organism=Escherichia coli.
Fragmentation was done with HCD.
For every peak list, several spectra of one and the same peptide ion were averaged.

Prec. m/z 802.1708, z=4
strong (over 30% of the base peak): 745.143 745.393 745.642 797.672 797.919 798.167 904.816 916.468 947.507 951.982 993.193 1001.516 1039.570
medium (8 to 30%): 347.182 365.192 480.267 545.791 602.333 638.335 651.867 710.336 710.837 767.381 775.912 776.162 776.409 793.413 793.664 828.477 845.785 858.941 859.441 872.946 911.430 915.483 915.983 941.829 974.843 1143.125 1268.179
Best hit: N(+0.98)IHQQALRELVASGFNRVFLGTDSAPHAR
Match probability: 75%
Close rivals: NIHQQALRELVASGFN(+0.98)RVFLGTDSAPHAR (10%)
Same sequence; the site is what is uncertain.
Organism: Escherichia coli
Interpreted peaks, assuming the first: y4 480.27, y6 638.34, y27^4 745.14, y27^4+i 745.39, y27^4+2i 745.64, precursor-H2O^4 797.67, precursor-NH3^4 797.92, precursor-NH3^4+i 798.17, y16^2 872.95, y25^3 904.82, y9 911.43, y17^2 916.47, b26^3 941.83, y26^3 947.51, y18^2 951.98, y27^3 993.19, y19^2 1001.52